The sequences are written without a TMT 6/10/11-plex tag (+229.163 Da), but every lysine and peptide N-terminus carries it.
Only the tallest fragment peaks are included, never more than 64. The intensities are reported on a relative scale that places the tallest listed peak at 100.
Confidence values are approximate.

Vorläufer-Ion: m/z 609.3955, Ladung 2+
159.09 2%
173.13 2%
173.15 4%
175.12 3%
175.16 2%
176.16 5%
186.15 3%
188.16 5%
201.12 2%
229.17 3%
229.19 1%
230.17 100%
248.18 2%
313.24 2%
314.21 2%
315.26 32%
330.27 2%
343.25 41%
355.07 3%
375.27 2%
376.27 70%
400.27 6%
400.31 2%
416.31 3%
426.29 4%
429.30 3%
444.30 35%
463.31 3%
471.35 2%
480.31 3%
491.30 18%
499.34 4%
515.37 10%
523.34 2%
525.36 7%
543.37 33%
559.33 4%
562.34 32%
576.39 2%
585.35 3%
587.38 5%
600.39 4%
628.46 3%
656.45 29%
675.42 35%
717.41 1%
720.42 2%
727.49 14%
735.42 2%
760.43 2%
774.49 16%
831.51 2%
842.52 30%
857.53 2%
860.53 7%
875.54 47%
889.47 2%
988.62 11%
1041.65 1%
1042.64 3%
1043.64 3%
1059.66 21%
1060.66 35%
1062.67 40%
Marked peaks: y1 +K (376.27), y2 +D (491.30), y3 +A (562.34), y4 +L (675.42), y5 +V (774.49), y6 +T (875.54), b1 +I (343.25), b2 +T (444.30), b3 +V (543.37), b4 +L (656.45), b5 +A (727.49), b6 +D (842.52), y6-H2O (857.53), b2-H2O (426.29), b3-H2O (525.36), a1 (315.26), a2 (416.31), a3 (515.37), a4 (628.46), p-H2O^2+ (600.39), internal-TV-CO (173.13), internal-TV (201.12), internal-TVL (314.21), tag ion (230.17)
Top hit: ITVLADK
Match confidence: 99%
Alternatives: nothing close
PTMs: only the fixed ones
Elemental formula: C50[13C]8H102N10[15N]2O15
Error: -2.6 ppm
Intensity explained: 73%
Bonds covered: 6 of 6
From protein: Muscle-specific protein 300 kDa (Msp300, M9MRD1)
Location: 10257-10263

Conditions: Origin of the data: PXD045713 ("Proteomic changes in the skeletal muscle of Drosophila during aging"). Species sampled: Drosophila melanogaster. Protein digestion was performed with trypsin. Mass spectrometer: Orbitrap Fusion. Fragmentation method: HCD.